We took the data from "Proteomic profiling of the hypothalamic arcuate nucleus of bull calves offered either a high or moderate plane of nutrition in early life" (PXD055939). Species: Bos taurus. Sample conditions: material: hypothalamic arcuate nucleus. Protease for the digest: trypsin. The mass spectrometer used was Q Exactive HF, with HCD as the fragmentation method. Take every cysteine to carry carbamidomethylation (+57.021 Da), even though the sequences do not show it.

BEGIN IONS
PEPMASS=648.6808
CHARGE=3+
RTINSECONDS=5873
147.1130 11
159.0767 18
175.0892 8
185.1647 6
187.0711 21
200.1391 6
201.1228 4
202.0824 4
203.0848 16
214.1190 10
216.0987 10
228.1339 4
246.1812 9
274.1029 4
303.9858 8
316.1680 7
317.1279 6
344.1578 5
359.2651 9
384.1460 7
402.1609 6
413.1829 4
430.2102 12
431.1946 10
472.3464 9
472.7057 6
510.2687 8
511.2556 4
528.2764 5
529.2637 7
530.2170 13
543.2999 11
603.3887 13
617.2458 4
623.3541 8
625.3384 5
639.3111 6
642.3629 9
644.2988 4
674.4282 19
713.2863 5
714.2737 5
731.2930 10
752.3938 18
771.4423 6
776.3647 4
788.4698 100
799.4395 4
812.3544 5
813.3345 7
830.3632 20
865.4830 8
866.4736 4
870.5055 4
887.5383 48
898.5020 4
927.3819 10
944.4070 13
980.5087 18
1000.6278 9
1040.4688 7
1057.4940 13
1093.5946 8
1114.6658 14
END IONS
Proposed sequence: DASQQSNVNLVNAMLLVK, probability 99%
Elemental formula: C82H142N24O28S | Precursor error: +3.1 ppm | Intensity explained: 69% | Bonds covered: 16 of 17 | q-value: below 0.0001 | Protein: D-3-phosphoglycerate dehydrogenase (PHGDH, Q5EAD2)
Labelled peaks:
- y7, 788.4698
- y8, 887.5383
- b2, 187.0711
- b8, 830.3632
- y6, 674.4282
- a2, 159.0767
- y10, 1114.6658
- b10, 1057.4940
- b9, 944.4070
- y5, 603.3887
- b5, 530.2170
- int. NAML, 430.2102
- y1, 147.1130
- int. SQ, 216.0987
- b9-NH3, 927.3819
- b7, 731.2930
- int. NV, 214.1190
- y3, 359.2651
- y9, 1000.6278
- y4, 472.3464
- y2, 246.1812
- b8-NH3, 813.3345
- b10-NH3, 1040.4688
- int. NL-CO, 200.1391
- b4, 402.1609
- y7-NH3, 771.4423
- int. NAM, 317.1279
- int. SQQ, 344.1578
- b7-NH3, 714.2737
- b8-H2O, 812.3544
- b7-H2O, 713.2863
- int. SN, 202.0824
- int. NL, 228.1339
- b3, 274.1029
- y8-NH3, 870.5055
- b6, 617.2458
Apparently also in the isolation window: MALDIEIATYR (2+), giving b2 203.0848, b3 316.1680, b4 431.1946, y4 510.2687, y5 623.3541, y6 752.3938, y7 865.4830, y8 980.5087, y9 1093.5946